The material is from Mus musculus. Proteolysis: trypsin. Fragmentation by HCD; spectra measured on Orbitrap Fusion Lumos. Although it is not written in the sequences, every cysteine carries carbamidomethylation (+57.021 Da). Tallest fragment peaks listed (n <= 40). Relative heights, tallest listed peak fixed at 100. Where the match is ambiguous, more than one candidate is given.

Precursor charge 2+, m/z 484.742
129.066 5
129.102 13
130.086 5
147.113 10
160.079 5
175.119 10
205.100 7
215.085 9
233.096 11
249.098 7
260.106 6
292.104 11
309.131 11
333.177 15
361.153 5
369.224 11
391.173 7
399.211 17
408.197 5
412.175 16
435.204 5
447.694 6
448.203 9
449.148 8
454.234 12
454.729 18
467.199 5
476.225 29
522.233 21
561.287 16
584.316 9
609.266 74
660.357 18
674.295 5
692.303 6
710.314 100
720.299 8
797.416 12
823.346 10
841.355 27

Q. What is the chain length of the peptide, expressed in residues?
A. The peptide has 8 residues.

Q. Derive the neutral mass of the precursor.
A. The m/z less the proton mass (1.00728), all multiplied by 2, is 967.469 Da.

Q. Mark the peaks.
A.
  147.113 y1 +K
  333.177 y3 +GE
  448.203 y4 +D
  561.287 y5 +I
  660.357 y6 +V
  797.416 y7 +H
  399.211 y7²⁺
  309.131 b2 +[+43.0058]-QH
  408.197 b3 +V
  129.102 y1-H2O
  130.086 y1-NH3
  292.104 b2-NH3
  391.173 b3-NH3

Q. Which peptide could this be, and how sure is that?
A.
- [+43.0058]-QHVIDGEK: 85%
- anything else: 15%

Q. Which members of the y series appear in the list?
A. y1, y3, y4, y5, y6 and y7.